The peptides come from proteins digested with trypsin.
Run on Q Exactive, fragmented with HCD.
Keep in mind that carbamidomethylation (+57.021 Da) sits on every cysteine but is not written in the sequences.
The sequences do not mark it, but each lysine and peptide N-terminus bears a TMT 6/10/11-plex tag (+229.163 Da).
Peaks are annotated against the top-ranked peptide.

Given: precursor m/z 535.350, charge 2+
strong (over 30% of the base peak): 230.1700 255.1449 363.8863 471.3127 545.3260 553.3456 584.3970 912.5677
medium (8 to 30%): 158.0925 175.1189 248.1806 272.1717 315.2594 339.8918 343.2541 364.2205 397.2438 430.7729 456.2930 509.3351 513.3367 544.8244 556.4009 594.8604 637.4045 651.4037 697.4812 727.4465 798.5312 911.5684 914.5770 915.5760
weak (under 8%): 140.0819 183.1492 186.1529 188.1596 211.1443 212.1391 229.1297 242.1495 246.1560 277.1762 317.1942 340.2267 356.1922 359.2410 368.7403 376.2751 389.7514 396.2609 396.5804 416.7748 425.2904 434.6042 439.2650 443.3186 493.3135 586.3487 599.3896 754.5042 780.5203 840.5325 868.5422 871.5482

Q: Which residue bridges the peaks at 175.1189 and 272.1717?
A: Taking the difference yields 97.0528, in agreement with proline (P), residue mass 97.0528.

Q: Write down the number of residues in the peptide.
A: The peptide has 7 residues.

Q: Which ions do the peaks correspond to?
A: 175.1189 y1, 272.1717 y2, 599.3896 y5, 727.4465 y6, 343.2541 b1, 471.3127 b2, 584.3970 b3, 697.4812 b4, 798.5312 b5, 158.0925 y1-NH3, 255.1449 y2-NH3, 356.1922 y3-NH3, 780.5203 b5-H2O, 315.2594 a1, 443.3186 a2, 556.4009 a3, 230.1700 tag ion

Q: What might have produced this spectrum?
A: LQILTPR [firm]

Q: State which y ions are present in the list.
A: y1, y2, y5 and y6.